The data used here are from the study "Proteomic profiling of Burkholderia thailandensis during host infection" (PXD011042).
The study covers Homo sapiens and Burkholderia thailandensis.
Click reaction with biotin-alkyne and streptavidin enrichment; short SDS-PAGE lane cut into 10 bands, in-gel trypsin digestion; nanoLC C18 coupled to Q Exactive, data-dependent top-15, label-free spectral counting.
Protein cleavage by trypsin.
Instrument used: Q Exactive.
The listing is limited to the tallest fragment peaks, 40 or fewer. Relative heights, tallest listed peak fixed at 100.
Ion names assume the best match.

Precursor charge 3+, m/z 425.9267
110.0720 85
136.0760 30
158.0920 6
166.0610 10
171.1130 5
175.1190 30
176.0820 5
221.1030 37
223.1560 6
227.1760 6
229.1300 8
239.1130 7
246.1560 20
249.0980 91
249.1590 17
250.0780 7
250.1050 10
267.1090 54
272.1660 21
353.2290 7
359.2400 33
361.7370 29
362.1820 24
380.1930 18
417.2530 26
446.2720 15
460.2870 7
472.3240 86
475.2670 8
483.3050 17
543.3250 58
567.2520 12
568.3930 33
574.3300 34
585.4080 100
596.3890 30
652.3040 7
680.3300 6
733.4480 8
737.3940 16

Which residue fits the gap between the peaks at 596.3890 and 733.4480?
The separation is 137.0590, consistent with histidine (H) at residue mass 137.0589.

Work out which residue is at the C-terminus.
R (arginine).

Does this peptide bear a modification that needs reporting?
No.

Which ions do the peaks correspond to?
y1 +R	175.1190
y4 +GIT	446.2720
y5 +P	543.3250
y5 2+	272.1660
b4	483.3050
b5 +I	596.3890
b6 +H	733.4480
y1-NH3	158.0920
a5	568.3930
imm. H	110.0720

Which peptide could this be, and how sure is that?
RIVNIHPGITR
Assignment confidence: 0.99

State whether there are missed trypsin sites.
The count is 1, after R1.

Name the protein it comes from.
phosphoribosylglycinamide formyltransferase 1 (C7S16_0600, A0AAW9CXY1, Burkholderia thailandensis), residues 165 to 175.